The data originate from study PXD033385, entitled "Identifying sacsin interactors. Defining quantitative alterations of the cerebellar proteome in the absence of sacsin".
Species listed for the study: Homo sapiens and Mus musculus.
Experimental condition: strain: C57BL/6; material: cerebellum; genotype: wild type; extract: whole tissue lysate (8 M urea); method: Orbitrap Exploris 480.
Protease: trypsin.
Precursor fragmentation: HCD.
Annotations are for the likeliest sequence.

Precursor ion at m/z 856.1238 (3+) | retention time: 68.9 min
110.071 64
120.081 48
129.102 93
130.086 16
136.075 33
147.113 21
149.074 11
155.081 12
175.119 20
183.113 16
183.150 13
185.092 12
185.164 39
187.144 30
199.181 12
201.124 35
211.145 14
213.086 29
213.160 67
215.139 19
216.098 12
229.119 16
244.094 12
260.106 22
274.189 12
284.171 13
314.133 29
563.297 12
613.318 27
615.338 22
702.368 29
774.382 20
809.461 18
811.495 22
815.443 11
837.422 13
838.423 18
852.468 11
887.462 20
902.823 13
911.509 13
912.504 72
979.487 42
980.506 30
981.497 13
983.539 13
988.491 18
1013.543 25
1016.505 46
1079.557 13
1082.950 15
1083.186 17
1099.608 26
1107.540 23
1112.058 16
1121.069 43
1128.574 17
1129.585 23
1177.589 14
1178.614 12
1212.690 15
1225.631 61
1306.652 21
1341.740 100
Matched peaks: [(147.113, "y1 +K"), (615.338, "y5"), (702.368, "y6 +S"), (815.443, "y7 +L"), (912.504, "y8 +P"), (1013.543, "y9 +T"), (1128.574, "y10 +D"), (1225.631, "y11 +P"), (613.318, "y11++"), (1121.069, "y19++"), (213.160, "b2 +VL"), (1099.608, "b9"), (1212.690, "b10 +L"), (1341.740, "b11 +E"), (129.102, "y1-H2O"), (130.086, "y1-NH3"), (1112.058, "y19-H2O++"), (185.164, "a2"), (314.133, "internal PDT"), (774.382, "internal PERYID"), (136.075, "Y immonium"), (1129.585, "y10 13C")]
Matches:
#1 VLIPERYIDLEPDTPLSPEELK, near certain, 99%
Molecular formula: C117H188N26O38; Calculated mass: 2565.3578 Da; Matched intensity: 49%; Residues the ladder does not order: V1-L2, P4-D9, P18-L21